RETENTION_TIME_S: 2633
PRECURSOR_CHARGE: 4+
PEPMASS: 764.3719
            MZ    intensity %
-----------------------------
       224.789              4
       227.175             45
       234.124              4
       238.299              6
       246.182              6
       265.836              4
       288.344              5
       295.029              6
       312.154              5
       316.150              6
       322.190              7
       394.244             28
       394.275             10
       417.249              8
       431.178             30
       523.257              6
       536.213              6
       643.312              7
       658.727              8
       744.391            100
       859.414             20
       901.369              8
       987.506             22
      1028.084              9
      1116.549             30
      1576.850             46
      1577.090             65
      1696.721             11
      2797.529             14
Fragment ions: 246.182 is y2 | 417.249 is y4 | 744.391 is y7 | 859.414 is y8 | 987.506 is y9 | 1116.549 is y10 | 227.175 is b2 | 316.150 is SLD internal | 431.178 is SLDD internal
Peptide: LLSLDDVGNKEDEPEFHEKDPTENGVK (prob. 90%)
Modified residues: none | Molecular formula: C131H204N34O50 | Theoretical neutral mass: 3053.4466 Da | Mass error: +3.9 ppm | Share of listed intensity explained: 51% | Bond coverage: 7 of 26 | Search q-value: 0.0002 | From protein: Eukaryotic translation initiation factor 2 subunit 2 (C4QPK4) | Taxon: Schistosoma mansoni | Neutral mass: 3053.458 Da | Order taken from the database: S3-H17, P21-E23, N24-G25, V26-K27

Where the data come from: The sample was taken from Schistosoma mansoni. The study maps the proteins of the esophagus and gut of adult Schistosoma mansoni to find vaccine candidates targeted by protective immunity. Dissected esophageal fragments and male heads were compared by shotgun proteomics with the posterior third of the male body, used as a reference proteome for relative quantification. The sample: material: esophageal fragment; time: adult, 45 days after mouse infection. Enzyme: trypsin.